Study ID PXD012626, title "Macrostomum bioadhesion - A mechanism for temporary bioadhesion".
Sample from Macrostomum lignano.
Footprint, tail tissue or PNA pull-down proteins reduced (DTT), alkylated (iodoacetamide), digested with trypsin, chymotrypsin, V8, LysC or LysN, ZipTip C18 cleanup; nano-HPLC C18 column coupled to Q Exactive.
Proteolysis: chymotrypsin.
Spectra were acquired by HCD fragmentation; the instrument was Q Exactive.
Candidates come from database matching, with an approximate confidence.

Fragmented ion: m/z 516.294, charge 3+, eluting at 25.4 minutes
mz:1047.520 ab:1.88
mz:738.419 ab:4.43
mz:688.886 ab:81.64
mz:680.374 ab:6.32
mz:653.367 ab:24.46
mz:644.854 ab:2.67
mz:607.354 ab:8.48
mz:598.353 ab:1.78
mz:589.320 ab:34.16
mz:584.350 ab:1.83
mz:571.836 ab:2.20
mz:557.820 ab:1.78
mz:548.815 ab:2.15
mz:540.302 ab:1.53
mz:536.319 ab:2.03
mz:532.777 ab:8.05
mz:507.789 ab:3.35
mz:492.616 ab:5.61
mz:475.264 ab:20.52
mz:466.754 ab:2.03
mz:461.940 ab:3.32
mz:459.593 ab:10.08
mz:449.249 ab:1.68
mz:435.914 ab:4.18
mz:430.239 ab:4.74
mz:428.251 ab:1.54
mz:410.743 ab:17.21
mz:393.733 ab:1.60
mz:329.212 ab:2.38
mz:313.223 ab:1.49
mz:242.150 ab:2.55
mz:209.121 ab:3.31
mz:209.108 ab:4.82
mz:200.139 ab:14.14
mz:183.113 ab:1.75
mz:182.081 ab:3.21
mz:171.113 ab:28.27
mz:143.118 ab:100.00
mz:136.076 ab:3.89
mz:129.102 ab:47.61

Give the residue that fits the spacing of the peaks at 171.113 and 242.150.
The residue matching the gap of 71.037 is alanine (A), residue mass 71.037.

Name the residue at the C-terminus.
Tyrosine (Y).

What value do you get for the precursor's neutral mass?
With 1.00728 as the proton mass, (m/z − 1.00728) × 3 = 1545.860 Da.

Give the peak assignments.
y1 +Y = 182.081 | y4 +VRV = 536.319 | y6 2+ +QR = 410.743 | y7 2+ +E = 475.264 | y8 2+ +D = 532.777 | y9 2+ +I = 589.320 | y10 2+ +K = 653.367 | y10 3+ = 435.914 | y11 2+ +A = 688.886 | y11 3+ = 459.593 | y12 2+ +V = 738.419 | y12 3+ = 492.616 | b2 +AV = 171.113 | b3 +A = 242.150 | b6 +KID = 598.353 | y7-NH3 2+ = 466.754 | y8-NH3 = 1047.520 | y10-NH3 2+ = 644.854 | y11-NH3 2+ = 680.374 | a2 = 143.118 | int. AK = 200.139 | int. AKI = 313.223 | int. AKID = 428.251 | immonium Y = 136.076

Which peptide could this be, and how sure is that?
AVAKIDEQRVRVY
Reliability: 0.99